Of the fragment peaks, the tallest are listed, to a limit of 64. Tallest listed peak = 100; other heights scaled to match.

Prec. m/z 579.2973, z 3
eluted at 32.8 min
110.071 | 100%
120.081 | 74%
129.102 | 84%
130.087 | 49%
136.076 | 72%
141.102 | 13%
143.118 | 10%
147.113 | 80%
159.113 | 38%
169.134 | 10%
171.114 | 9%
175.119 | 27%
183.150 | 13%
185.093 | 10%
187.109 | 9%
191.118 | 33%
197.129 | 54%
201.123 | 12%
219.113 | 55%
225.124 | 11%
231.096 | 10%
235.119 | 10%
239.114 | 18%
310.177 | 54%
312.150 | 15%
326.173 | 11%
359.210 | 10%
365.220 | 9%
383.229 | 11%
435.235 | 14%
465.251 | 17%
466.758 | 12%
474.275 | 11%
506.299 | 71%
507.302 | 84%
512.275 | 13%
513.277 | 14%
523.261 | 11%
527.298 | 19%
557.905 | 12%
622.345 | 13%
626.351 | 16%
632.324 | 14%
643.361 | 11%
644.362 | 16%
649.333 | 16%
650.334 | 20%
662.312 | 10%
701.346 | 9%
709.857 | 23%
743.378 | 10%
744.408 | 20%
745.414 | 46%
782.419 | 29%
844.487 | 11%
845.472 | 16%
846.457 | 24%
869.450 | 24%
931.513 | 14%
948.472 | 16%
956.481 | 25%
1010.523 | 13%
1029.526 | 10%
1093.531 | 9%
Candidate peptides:
* FAVPLDHSSPASPSAPR (99%)
Mods: none; Elemental formula: C77H118N22O24; Monoisotopic mass: 1734.8689 Da; Error: +0.7 ppm; Intensity explained: 27%; Bonds covered: 7 of 16; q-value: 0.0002; Order not shown by the fragments: F1-A2, P4-H7, P10-S12, P13-P16
Ions assigned: 110.071 (H immonium); 120.081 (F immonium); 175.119 (y1); 191.118 (a2); 219.113 (b2); 326.173 (internal-PLD); 527.298 (y5); 701.346 (y14-NH3++); 709.857 (y14++); 782.419 (y8); 869.450 (y9); 956.481 (y10)

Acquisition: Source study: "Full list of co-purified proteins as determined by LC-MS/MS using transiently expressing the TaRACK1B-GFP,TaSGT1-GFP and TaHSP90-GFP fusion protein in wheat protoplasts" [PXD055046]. Species sampled: Triticum aestivum. GFP-tagged wheat proteins TaRACK1B, TaSGT1 and TaHSP90 were transiently expressed in wheat protoplasts and immunoprecipitated to identify their co-purifying interacting proteins by LC-MS/MS. Each run holds the pull-down of one bait protein. Proteolytic enzyme: trypsin. The spectra were recorded with HCD fragmentation.